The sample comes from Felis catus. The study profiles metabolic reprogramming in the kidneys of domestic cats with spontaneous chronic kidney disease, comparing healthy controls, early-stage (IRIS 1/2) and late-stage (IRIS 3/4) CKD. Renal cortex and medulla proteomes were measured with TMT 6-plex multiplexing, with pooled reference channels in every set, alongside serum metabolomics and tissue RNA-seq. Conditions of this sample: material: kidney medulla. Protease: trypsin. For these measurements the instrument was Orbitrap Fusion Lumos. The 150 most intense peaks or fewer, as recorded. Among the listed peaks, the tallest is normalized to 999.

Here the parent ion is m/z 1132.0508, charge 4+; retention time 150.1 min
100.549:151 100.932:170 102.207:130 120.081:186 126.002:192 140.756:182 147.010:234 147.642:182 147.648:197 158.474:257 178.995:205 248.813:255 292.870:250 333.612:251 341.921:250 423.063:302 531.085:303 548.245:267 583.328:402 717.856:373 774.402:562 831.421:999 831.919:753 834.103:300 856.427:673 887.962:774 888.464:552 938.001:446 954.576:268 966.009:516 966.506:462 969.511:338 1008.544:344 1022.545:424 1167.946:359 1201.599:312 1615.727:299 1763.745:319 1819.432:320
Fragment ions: 583.328: y5; 856.427: y8 +GTD; 969.511: y9 +I; 1201.599: y11 +MT; 717.856: b11++; 774.402: b12++ +L; 831.421: b13++ +N; 887.962: b14++ +I; 966.009: b16++ +VG; 1022.545: b17++ +L; 120.081: imm(F); 831.919: b13++ isotope; 888.464: b14++ isotope; 966.506: b16++ isotope
Proposed peptide: [TMT6plex]-ISESTAQTYSHLNIVGLVGSIDNDFC[Carbamidomethyl]GTDMTIGTDSALHR (prob. 90%)
Formula: C189[13C]4H307N52[15N]O68S2 | Error: +0.0 ppm | Share of listed intensity explained: 53% | Cleavages seen: 10 of 39 | Protein: ATP-dependent 6-phosphofructokinase (PFKL, A0ABI7XWV2) | Location: 145-184 | Organism: Felis catus | Measured neutral mass: 4524.174 Da